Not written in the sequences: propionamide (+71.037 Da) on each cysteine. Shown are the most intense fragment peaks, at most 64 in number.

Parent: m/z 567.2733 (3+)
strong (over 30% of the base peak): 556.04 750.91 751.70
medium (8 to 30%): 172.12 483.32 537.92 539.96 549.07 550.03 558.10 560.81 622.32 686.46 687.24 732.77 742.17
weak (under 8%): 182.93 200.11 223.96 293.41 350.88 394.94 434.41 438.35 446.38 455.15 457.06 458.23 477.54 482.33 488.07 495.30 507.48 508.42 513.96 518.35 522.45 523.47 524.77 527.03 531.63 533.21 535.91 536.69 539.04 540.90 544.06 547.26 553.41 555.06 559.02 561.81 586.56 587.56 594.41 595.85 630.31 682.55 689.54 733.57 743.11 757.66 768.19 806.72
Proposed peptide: AQEEAEERYAGYKR
Confidence: secure
Alternative assignments: none
Calculated monoisotopic mass: 1698.7962 Da; Share of listed intensity explained: 23%; Bond coverage: 4 of 13; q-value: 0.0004
Interpreted peaks:
a2 172.12
b2 200.11
b4 458.23
y5 594.41
y11²⁺ 686.46
y12²⁺ 750.91

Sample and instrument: This sample is of Eubacterium maltosivorans origin. Eubacterium maltosivorans, a human intestinal acetogen, was grown on lactate plus acetate, on H2/CO2, or on glucose to find proteins involved in lactate use and in the Wood-Ljungdahl pathway. Cell proteomes from each growth condition (three biological replicates each) were compared. Sample details: material: cells; time: late exponential phase. The peptides result from digestion with trypsin. Precursors were fragmented using CID; instrument: LTQ Orbitrap. Fragments were measured at unit resolution, so match them within 0.5 m/z.